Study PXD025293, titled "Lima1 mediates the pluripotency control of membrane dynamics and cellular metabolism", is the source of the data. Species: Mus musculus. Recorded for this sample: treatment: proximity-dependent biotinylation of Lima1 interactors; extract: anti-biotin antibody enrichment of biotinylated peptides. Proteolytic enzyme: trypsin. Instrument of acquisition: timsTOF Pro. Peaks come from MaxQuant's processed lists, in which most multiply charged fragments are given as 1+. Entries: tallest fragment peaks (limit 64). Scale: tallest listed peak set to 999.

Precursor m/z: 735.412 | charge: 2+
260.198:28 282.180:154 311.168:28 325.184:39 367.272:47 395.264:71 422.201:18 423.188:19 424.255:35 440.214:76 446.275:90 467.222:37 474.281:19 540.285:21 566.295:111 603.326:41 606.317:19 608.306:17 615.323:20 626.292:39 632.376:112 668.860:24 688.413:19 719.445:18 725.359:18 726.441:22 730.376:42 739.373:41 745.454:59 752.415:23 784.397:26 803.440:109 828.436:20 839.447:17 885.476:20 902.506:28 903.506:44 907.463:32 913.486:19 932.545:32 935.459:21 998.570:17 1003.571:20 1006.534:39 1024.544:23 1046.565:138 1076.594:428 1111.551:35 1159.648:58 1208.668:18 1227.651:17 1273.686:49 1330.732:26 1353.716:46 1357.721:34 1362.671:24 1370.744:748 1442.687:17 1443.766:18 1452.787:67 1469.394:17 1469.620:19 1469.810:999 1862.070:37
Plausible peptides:
1. VPNLDWLSVWIK (confidence 99%)
Elemental formula: C72H108N16O17
Theoretical neutral mass: 1468.8078 Da
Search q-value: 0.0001
Protein match: Anaphase-promoting complex subunit 7 (Anapc7, Q9WVM3)
Protein positions: 196-207
Protein's organism: Mus musculus
Measured neutral mass: 1468.809 Da
Specificity: one end was not made by the enzyme
Interpreted peaks: 260.198 = y2 | 311.168 = b3 | 325.184 = int. PNL | 424.255 = b4 | 440.214 = int. PNLD | 446.275 = y3 | 626.292 = int. PNLDW | 632.376 = y5 | 725.359 = b6 | 739.373 = int. PNLDWL | 745.454 = y6 | 907.463 = b8-H2O | 1006.534 = b9-H2O | 1024.544 = b9 | 1046.565 = y8 | 1159.648 = y9 | 1273.686 = y10 | 1353.716 = y11-NH3 | 1370.744 = y11 | 1469.810 = prec